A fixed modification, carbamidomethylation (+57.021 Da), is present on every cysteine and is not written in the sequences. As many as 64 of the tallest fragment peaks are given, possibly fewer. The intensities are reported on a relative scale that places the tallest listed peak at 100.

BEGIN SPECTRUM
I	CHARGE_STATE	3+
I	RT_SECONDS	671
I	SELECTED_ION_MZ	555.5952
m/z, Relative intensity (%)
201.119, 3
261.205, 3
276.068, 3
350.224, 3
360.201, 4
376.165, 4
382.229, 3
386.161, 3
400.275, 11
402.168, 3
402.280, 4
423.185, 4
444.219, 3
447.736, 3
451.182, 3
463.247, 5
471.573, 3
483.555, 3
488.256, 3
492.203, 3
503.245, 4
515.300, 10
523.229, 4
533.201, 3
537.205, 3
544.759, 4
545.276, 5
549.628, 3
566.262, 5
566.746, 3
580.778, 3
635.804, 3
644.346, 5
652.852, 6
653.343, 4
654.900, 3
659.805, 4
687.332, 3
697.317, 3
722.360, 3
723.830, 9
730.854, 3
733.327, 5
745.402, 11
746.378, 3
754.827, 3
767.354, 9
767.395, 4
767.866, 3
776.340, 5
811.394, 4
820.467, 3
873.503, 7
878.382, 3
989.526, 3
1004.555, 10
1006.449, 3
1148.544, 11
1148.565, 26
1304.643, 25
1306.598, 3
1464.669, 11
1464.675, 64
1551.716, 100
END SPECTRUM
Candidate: LSCGVCDKTEDKPR
Match confidence: 99%
Formula: C66H113N21O25S2
Calculated mass: 1663.7658 Da
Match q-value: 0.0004
Precursor neutral mass: 1663.764 Da
Residues the ladder does not order: G4-V5, C6-D7, P13-R14
Annotated peaks:
1551.716	y13
1304.643	y11
1464.669	y12
400.275	y3
1148.544	y9
745.402	y6
515.300	y4
767.354	y13-18^2
723.830	y12-18^2
873.503	y7
644.346	y5
566.262	y9-17^2
697.317	b12^2
566.746	b10-18^2
276.068	internal CD

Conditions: In terms of species, the sample is from Arabidopsis thaliana. The sample: material: seedlings; time: 10 days; extract: anti-GFP immunoprecipitation. Proteins were subjected to digestion with trypsin. Instrument: timsTOF Pro (fragmentation by CID).